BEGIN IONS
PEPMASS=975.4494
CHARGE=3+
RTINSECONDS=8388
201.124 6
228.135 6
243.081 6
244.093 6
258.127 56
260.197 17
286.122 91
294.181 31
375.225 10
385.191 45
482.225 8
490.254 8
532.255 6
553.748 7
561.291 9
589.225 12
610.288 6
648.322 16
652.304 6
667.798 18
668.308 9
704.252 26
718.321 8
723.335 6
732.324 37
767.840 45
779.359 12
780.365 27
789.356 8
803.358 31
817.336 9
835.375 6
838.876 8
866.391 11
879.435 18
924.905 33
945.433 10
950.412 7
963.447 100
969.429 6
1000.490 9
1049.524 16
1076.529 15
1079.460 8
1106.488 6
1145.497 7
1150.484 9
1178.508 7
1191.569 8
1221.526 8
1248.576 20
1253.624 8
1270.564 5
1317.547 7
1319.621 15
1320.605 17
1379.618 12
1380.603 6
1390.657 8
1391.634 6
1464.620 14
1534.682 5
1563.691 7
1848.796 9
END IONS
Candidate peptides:
- [Delta:H(2)C(2)]-VC[Carbamidomethyl]VFGDQHHLDEAAAGDIPSMSADDLK 0.90
Modifications: an acetaldehyde adduct on the N-terminus and carbamidomethylation on C2
Precursor error: +5.0 ppm
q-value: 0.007
Explained peaks: 260.197 is y2 | 375.225 is y3 | 490.254 is y4 | 561.291 is y5 | 648.322 is y6 | 779.359 is y7 | 866.391 is y8 | 963.447 is y9 | 482.225 is y9(2+) | 1076.529 is y10 | 1191.569 is y11 | 1248.576 is y12 | 1319.621 is y13 | 1390.657 is y14 | 1270.564 is y24(2+) | 286.122 is b2 | 385.191 is b3 | 532.255 is b4 | 969.429 is b8 | 1106.488 is b9 | 553.748 is b9(2+) | 610.288 is b10(2+) | 667.798 is b11(2+) | 732.324 is b12(2+) | 1534.682 is b13 | 767.840 is b13(2+) | 803.358 is b14(2+) | 838.876 is b15(2+) | 1848.796 is b17 | 924.905 is b17(2+) | 945.433 is y9-H2O | 1391.634 is y26-NH3(2+) | 1317.547 is b11-NH3 | 1380.603 is b26-H2O(2+) | 258.127 is a2 | 244.093 is int. DQ | 589.225 is int. PSMSAD

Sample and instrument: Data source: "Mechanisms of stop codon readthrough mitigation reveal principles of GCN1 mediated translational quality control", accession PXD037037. Species in the dataset: Caenorhabditis elegans and Homo sapiens. The proteins underwent trypsin digestion. For these measurements the instrument was Q Exactive HF and fragmentation was done by HCD.